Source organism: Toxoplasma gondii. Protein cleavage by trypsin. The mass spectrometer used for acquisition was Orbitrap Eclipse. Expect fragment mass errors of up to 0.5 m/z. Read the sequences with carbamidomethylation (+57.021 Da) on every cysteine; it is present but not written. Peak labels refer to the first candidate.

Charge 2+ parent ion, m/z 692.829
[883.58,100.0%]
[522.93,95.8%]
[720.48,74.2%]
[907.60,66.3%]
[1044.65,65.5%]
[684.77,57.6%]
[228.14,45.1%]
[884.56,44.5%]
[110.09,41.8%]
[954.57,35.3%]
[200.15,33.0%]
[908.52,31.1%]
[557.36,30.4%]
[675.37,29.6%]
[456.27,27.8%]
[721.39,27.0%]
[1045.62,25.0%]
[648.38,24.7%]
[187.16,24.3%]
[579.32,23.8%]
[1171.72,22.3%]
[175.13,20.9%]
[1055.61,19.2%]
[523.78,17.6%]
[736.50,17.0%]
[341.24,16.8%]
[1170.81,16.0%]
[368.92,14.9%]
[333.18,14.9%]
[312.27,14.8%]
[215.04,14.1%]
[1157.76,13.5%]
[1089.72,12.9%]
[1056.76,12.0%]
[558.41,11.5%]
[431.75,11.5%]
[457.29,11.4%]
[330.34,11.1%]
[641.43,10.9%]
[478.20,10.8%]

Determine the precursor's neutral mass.
1383.643 Da, from (m/z − 1.00728) × 2.

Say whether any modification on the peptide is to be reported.
None to report.

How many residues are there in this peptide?
Number of residues: 12.

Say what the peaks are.
- y1+, 175.13
- y4+, 456.27
- y5+, 557.36
- y6+, 720.48
- y7+, 883.58
- y8+, 954.57
- y9+, 1055.61
- y10+, 1170.81
- b3+, 330.34
- a2+, 187.16
- y2+ or b3-H2O+, 312.27
- precursor-NH3++, 684.77
- H immonium, 110.09
- y4+ 13C, 457.29
- y5+ 13C, 558.41
- y6+ 13C, 721.39
- y7+ 13C, 884.56
- y9+ 13C, 1056.76

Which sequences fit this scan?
{"LTDTAYYTGSHR": "99%"}

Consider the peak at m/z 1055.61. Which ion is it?
At m/z 1055.61 the ion is y9+, which denotes the last 9 residues (TAYYTGSHR), charge 1+.

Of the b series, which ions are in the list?
b3.

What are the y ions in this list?
y1, y4, y5, y6, y7, y8, y9 and y10.

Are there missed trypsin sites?
None were missed.